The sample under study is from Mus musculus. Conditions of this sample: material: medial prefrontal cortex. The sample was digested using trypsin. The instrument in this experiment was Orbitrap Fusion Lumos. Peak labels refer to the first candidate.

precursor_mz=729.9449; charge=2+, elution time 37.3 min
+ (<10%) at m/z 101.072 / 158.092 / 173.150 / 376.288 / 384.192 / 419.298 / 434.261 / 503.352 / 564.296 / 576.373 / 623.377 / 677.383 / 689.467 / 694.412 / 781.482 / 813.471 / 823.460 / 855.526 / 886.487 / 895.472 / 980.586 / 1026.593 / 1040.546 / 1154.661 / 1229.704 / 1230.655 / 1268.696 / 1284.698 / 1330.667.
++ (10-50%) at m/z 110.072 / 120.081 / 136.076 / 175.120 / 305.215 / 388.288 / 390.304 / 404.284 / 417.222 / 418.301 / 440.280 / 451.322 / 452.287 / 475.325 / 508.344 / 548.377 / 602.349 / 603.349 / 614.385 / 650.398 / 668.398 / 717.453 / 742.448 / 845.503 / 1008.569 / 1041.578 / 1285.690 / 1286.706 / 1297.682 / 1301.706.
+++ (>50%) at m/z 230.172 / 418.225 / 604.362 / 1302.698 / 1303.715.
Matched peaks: 451.322: y1, 614.385: y2, 742.448: y3, 855.526: y4, 1041.578: y6, 418.301: b1, 475.325: b2, 604.362: b3, 717.453: b4, 845.503: b5, 1008.569: b6, 390.304: a1, 576.373: a3, 101.072: imm. Q, 136.076: imm. Y, 305.215: cleaved tag
Best match: (tmtpro)-LGEIQYK(tmtpro), 0.99
Modifications: a TMTpro tag on the N-terminus and a TMTpro tag on K7
Calculated mass: 1457.8739 Da
Error: +0.9 ppm
Intensity explained: 30%
Backbone bonds with an ion: 6 of 6
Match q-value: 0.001
From protein: Teneurin-1 (Tenm1, Q9WTS4)
Protein's organism: Mus musculus
Observed mass: 1457.875 Da
Stretches of unproven order: none